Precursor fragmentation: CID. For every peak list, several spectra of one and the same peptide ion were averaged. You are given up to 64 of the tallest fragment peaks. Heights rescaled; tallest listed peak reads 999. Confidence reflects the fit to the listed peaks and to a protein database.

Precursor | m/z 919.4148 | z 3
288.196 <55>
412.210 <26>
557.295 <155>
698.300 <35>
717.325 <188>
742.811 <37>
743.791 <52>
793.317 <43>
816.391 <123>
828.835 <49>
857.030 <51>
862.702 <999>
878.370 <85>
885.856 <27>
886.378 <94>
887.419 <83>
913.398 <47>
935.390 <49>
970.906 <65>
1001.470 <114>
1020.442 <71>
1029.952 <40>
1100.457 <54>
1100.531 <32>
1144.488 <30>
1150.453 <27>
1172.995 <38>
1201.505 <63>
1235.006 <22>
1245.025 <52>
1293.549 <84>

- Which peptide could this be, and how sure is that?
  VAPSGGGGDC[Carbamidomethyl]RPAAC[Carbamidomethyl]AGDVNAVC[Carbamidomethyl]PGDLR [99%]

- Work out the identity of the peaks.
  288.20: y(2) | 412.21: b(5) | 557.30: y(5) | 698.30: b(9) | 717.33: y(6) | 742.81: b(16)++ | 816.39: y(7) | 828.84: b(18)++ | 862.70: y(26)+++ | 878.37: b(19)++ | 886.38: y(27)+++ | 913.40: p-H2O+++ | 935.39: b(20)++ | 970.91: b(21)++ | 1001.47: y(9) | 1020.44: b(22)++ | 1029.95: y(19)++ | 1100.46: b(23)++ | 1100.53: y(10) | 1144.49: y(22)++ | 1173.00: y(23)++ | 1201.51: y(24)++ | 1235.01: b(26)++ | 1245.03: y(25)++ | 1293.55: y(26)++